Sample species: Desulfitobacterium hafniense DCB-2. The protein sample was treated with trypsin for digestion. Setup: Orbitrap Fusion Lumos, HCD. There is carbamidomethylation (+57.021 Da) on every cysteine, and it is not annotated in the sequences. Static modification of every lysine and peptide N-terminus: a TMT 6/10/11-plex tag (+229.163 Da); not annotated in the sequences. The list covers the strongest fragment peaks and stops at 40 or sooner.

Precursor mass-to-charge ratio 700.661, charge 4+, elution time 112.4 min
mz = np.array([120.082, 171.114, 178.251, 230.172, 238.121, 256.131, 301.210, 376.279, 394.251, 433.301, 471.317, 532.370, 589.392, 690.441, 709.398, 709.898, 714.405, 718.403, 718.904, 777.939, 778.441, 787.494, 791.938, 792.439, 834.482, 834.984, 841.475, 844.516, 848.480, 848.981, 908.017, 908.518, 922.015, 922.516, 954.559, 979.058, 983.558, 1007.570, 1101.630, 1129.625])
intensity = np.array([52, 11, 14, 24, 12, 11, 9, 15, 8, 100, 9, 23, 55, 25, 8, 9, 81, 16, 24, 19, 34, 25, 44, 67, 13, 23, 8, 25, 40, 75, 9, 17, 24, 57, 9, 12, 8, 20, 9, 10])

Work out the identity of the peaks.
376.279 → y(1)
433.301 → y(2)
532.370 → y(3)
589.392 → y(4)
690.441 → y(5)
787.494 → y(6)
394.251 → y(6)++
844.516 → y(7)
301.210 → b(1)
471.317 → b(3)
714.405 → b(5)
718.403 → b(12)++
791.938 → b(13)++
848.480 → b(14)++
922.015 → b(15)++
709.398 → b(12)-H2O++
171.114 → int(GL)
238.121 → int(GPT-H2O)
256.131 → int(GPT)
120.082 → F immonium
230.172 → tag ion
709.898 → b(12)-H2O++ isotope
718.904 → b(12)++ isotope
792.439 → b(13)++ isotope
848.981 → b(14)++ isotope

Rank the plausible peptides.
AGLQDPNRPLGSFLFLGPTGVGK, almost certain, 99%

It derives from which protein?
Chaperone protein ClpB (clpB, B8FXB9), residues 592 to 614.

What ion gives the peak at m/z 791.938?
The identity of the m/z 791.938 peak is b(13)++: the first 13 residues (AGLQDPNRPLGSF), charge 2+.

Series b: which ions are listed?
b1, b3, b5, b12, b13, b14 and b15.

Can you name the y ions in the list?
y1, y2, y3, y4, y5, y6 and y7.